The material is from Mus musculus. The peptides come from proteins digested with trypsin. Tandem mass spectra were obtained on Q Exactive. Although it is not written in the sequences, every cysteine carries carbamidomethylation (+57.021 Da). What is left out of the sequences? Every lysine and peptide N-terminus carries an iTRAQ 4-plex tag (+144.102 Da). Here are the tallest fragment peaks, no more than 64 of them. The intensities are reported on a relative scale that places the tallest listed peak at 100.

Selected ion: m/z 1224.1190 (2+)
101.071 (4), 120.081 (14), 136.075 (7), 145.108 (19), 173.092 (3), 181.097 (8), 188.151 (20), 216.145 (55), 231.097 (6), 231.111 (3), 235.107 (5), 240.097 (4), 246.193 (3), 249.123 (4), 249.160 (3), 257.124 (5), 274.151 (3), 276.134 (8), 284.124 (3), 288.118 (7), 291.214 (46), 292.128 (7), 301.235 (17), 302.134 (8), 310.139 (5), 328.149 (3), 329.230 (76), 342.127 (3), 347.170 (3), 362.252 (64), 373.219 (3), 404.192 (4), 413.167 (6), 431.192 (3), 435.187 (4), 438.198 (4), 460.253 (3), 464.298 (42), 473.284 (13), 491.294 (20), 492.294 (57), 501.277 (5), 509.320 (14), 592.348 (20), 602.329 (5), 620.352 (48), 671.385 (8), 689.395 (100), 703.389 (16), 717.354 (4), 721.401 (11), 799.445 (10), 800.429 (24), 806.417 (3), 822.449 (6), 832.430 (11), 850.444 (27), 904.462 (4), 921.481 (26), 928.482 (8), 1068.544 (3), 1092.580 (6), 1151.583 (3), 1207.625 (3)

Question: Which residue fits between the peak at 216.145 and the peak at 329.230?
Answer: The peaks are 113.085 apart, matching leucine or isoleucine (L/I) with residue mass 113.084.

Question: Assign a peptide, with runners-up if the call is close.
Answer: ALYQTEAFTADFQQPTEAK
ID confidence: 99%

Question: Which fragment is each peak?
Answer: 101.071 -> imm Q; 120.081 -> imm F; 136.075 -> imm Y; 145.108 -> intact tag; 173.092 -> int TA; 188.151 -> a1+; 216.145 -> b1+; 231.097 -> int TE; 231.111 -> int FT-H2O; 249.123 -> int FT; 257.124 -> int QQ; 276.134 -> int FQ; 284.124 -> int TEA-H2O; 288.118 -> int TAD; 291.214 -> y1+; 292.128 -> int YQ; 301.235 -> a2+; 302.134 -> int TEA; 310.139 -> int PTE-H2O; 328.149 -> int PTE; 329.230 -> b2+; 362.252 -> y2+; 404.192 -> int FQQ; 435.187 -> int FTAD; 464.298 -> a3+; 473.284 -> y3-H2O+; 491.294 -> y3+; 492.294 -> b3+; 592.348 -> y4+; 620.352 -> b4+; 671.385 -> y5-H2O+; 689.395 -> y5+; 703.389 -> b5-H2O+; 721.401 -> b5+; 799.445 -> y6-H2O+; 800.429 -> y6-NH3+; 822.449 -> a6+; 832.430 -> b6-H2O+; 850.444 -> b6+; 904.462 -> b7-NH3+; 921.481 -> b7+; 928.482 -> y7-NH3+; 1068.544 -> b8+; 1092.580 -> y8+; 1151.583 -> b9-H2O+

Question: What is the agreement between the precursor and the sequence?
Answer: Expected m/z 1224.1203; deviation -1.0 ppm.

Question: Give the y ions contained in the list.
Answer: y1, y2, y3, y4, y5 and y8.

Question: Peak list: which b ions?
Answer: b1, b2, b3, b4, b5, b6, b7 and b8.

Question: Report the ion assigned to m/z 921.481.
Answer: The peak at m/z 921.481 is the ion b7+, which here means the first 7 residues (ALYQTEA), charge 1+.